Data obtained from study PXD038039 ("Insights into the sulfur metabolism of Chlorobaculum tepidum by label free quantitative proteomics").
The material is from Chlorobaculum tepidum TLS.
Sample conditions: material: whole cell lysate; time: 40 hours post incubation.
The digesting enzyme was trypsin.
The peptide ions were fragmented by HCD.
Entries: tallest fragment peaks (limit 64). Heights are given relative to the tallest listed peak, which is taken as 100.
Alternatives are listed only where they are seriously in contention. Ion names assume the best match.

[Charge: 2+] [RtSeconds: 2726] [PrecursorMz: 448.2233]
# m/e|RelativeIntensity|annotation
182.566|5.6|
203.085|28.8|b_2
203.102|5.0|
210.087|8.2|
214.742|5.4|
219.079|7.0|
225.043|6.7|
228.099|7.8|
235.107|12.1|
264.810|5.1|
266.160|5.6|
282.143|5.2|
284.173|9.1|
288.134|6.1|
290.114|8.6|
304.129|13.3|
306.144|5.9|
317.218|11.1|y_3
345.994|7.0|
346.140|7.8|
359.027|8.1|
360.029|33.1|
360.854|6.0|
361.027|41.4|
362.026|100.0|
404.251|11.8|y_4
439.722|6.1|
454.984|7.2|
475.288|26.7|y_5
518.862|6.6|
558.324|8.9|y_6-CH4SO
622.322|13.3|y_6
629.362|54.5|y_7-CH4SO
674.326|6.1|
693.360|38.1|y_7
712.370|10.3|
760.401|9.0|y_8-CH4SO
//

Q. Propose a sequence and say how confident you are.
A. {"AMAM[Oxidation]ASGLK": "confident"}

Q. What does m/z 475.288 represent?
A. The ion y_5 gives the peak at m/z 475.288; it corresponds to the last 5 residues (ASGLK), charge 1+.